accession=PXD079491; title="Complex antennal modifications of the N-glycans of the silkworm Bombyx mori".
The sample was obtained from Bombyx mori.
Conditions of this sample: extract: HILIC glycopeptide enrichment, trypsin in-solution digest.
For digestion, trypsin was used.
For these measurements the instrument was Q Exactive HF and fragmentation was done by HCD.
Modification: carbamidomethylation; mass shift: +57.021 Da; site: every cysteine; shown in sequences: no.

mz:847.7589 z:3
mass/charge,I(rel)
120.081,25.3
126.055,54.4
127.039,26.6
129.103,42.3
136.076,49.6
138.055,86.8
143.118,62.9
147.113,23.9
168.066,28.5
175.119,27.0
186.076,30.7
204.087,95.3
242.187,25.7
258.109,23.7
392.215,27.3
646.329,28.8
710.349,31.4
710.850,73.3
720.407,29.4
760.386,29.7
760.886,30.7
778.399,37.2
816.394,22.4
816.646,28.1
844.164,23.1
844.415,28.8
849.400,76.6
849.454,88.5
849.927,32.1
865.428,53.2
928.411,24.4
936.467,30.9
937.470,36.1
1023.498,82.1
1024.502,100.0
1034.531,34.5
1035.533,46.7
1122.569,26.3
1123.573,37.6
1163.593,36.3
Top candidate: not identified
Neutral mass: 2540.255 Da